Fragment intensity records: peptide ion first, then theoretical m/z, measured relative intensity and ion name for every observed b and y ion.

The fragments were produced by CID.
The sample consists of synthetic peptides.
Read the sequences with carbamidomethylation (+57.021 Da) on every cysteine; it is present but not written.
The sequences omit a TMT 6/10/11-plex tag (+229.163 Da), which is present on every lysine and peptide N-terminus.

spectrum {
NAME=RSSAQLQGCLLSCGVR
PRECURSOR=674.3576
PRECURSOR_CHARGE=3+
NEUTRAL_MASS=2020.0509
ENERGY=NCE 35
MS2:
609.317=100.0 b9(2+)
578.271=92.6 y5
1021.492=81.5 y9
691.356=74.1 y6
804.440=70.4 y7
500.790=66.7 b7(2+)
665.859=62.9 b10(2+)
722.401=48.1 b11(2+)
380.219=44.4 b5(2+)
874.443=44.4 b14(2+)
631.372=40.7 b4
759.431=37.0 b5
529.301=33.3 b8(2+)
436.761=29.6 b6(2+)
872.515=29.6 b6
1149.550=25.9 y10
491.239=22.2 y4
575.279=22.2 y10(2+)
923.977=22.2 b15(2+)
964.470=22.2 y8
765.917=18.5 b12(2+)
845.932=18.5 b13(2+)
818.401=14.8 y15(2+)
1000.574=14.8 b7
331.209=11.1 y3
473.303=11.1 b2
560.335=11.1 b3
731.369=11.1 y13(2+)
280.671=7.4 b3(2+)
316.190=7.4 b4(2+)
386.271=7.4 b1
774.885=7.4 y14(2+)
1057.595=7.4 b8
1262.634=7.4 y11
246.123=3.7 y4(2+)
511.250=3.7 y9(2+)
}

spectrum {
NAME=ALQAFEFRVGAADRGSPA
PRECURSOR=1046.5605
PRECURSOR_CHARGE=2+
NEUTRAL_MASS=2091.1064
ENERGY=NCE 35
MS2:
1605.859=100.0 b13
1002.037=78.0 b17(2+)
889.498=73.0 b6
487.262=61.0 y5
803.433=40.0 b13(2+)
881.484=36.0 b14(2+)
542.350=34.0 b3
953.510=32.0 b16(2+)
760.456=29.0 b5
900.453=28.0 y10
1203.623=28.0 y12
613.387=24.0 b4
1192.668=20.0 b8
801.385=19.0 y9
602.289=17.0 y6
909.994=16.0 b15(2+)
414.291=13.0 b2
896.460=11.0 y17(2+)
1036.567=11.0 b7
1490.832=11.0 b12
1419.795=8.0 b11
744.363=6.0 y8
745.919=6.0 b12(2+)
301.207=5.0 b1
1291.736=5.0 b9
1348.757=5.0 b10
673.326=4.0 y7
839.918=4.0 y16(2+)
1332.666=4.0 y13
666.836=3.0 y13(2+)
710.401=3.0 b11(2+)
775.889=3.0 y15(2+)
646.372=2.0 b9(2+)
674.882=2.0 b10(2+)
740.371=2.0 y14(2+)
1056.554=2.0 y11
1479.734=2.0 y14
1550.771=2.0 y15
1791.914=1.0 y17
}

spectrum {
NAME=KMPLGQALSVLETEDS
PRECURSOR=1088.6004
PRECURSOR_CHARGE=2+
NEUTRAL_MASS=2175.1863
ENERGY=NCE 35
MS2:
1036.079=100.0 b15(2+)
693.294=30.0 y6
863.521=24.0 b12(2+)
978.566=24.0 b14(2+)
649.407=22.0 b8(2+)
914.044=20.0 b13(2+)
798.999=18.0 b11(2+)
1297.807=18.0 b8
718.469=17.0 b2
587.428=16.0 b1
742.457=14.0 b10(2+)
928.605=12.0 b4
1113.685=12.0 b6
1184.723=11.0 b7
1483.907=10.0 b10
1384.839=7.0 b9
985.627=5.0 b5
1458.732=4.0 y14
1596.991=4.0 b11
451.167=2.0 y4
580.210=2.0 y5
879.394=2.0 y8
992.478=2.0 y9
1726.034=2.0 b12
792.362=1.0 y7
815.521=1.0 b3
1589.773=1.0 y15
}